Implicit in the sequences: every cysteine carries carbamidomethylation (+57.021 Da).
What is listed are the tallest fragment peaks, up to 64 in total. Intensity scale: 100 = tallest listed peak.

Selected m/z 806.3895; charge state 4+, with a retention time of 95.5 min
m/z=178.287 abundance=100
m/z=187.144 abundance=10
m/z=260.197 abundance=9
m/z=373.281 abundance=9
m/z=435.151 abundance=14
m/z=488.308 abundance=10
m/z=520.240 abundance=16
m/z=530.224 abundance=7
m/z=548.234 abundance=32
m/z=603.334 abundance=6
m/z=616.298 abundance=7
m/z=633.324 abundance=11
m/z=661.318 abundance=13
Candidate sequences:
1. TIYDSVYNDLINYLASPDQTEGFDDLIK: low
Identified fragments:
- y3^2+, 187.144
- y2, 260.197
- y3, 373.281
- internal GFDD, 435.151
- y4, 488.308
- y5, 603.334
- b6-H2O, 661.318

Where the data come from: The specimen is from Escherichia coli. Sample conditions: run type: fraction series; strain: K12; material: affinity pull-down eluate from cell lysate; genotype: SPA-tagged yacL; treatment: anti-FLAG pull-down, bait YacL; extract: sulfo-SDA crosslinked tryptic peptides, peptide size exclusion fraction; fraction: SEC fraction 06. Proteolysis was carried out with trypsin. Analysis was carried out on Orbitrap Fusion Lumos.